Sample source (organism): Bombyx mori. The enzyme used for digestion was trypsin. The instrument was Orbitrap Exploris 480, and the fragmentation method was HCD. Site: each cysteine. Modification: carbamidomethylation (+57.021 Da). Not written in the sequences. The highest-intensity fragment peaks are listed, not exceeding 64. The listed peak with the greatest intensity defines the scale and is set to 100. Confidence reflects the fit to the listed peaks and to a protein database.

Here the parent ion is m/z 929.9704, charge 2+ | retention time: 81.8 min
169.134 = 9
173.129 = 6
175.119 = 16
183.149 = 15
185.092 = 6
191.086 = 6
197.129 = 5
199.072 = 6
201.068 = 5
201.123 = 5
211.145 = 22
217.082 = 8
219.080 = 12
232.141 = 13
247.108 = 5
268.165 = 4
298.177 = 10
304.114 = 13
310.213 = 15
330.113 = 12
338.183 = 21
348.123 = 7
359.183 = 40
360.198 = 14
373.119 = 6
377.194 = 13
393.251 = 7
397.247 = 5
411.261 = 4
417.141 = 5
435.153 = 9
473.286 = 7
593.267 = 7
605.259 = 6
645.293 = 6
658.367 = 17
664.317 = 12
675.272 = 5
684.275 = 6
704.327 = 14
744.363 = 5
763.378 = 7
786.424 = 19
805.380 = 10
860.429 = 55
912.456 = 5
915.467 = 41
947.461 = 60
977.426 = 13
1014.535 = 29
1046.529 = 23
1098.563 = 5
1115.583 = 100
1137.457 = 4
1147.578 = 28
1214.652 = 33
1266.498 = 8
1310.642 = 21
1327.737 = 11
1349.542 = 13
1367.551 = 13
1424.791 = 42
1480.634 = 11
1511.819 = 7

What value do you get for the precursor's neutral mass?
Applying (m/z − 1.00728) × 2 yields 1857.926 Da.

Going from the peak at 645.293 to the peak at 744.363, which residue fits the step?
Taking the difference yields 99.070, in agreement with valine (V), residue mass 99.068.

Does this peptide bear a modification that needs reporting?
Negative.

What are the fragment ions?
173.13 = internal-VT-CO, 175.12 = y1, 183.15 = internal-PL-CO, 185.09 = internal-SP, 191.09 = a2, 199.07 = internal-SE-H2O, 201.07 = b2-H2O, 201.12 = internal-VT, 211.15 = internal-PL, 217.08 = internal-SE, 219.08 = b2, 232.14 = y2, 298.18 = internal-SPL, 304.11 = internal-SES, 310.21 = internal-PLV, 330.11 = b3-H2O, 348.12 = b3, 360.20 = y3, 397.25 = internal-SPLV, 411.26 = internal-PLVT, 417.14 = b4-H2O, 435.15 = b4, 473.29 = y4, 645.29 = b6, 658.37 = y6, 744.36 = b7, 786.42 = y7, 915.47 = y8, 1014.54 = y9, 1098.56 = y10-NH3, 1115.58 = y10, 1214.65 = y11, 1327.74 = y12, 1424.79 = y13, 1511.82 = y14

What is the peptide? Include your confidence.
MSESPLVTVEQGQLQGR
Probability: 99%
Other possibilities: none found

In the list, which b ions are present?
b2, b3, b4, b6 and b7.

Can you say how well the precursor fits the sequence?
That is an error of +0.4 ppm, since the calculated m/z is 929.9700.